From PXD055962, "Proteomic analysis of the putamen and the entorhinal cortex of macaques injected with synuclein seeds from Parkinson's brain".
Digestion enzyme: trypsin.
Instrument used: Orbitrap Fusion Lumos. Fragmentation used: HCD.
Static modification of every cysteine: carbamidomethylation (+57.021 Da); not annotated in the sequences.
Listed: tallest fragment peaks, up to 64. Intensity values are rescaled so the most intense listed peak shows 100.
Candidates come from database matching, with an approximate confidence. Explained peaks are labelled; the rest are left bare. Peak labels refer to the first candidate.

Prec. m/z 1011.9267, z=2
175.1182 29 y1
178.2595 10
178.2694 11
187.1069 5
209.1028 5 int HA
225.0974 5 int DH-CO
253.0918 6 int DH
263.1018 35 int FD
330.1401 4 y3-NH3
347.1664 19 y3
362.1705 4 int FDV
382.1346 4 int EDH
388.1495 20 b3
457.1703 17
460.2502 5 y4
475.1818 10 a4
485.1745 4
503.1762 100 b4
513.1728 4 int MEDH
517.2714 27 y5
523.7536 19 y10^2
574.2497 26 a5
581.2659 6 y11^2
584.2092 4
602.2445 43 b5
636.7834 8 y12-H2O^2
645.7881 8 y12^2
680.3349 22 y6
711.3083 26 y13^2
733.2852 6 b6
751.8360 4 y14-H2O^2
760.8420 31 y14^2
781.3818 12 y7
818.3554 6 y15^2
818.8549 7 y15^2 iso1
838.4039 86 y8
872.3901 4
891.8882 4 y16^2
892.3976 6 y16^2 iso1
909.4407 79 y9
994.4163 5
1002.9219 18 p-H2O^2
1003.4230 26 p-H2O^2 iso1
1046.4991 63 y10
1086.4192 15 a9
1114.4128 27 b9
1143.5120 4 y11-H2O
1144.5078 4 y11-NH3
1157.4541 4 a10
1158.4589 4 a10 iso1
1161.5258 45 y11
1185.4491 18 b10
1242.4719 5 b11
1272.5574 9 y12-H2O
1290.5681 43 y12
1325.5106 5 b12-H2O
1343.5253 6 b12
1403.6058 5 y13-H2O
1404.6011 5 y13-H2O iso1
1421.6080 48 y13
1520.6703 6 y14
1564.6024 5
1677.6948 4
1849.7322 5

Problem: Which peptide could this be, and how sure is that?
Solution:
1) (-17.03)-QEFDVMEDHAGTYGLGDR, secure

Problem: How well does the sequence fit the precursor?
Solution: The calculated m/z equals 1011.9285; accordingly, the error equals -1.8 ppm.

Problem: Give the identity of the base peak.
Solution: Assignment for m/z 503.1762: b4, i.e. the first 4 residues (QEFD), charge 1+.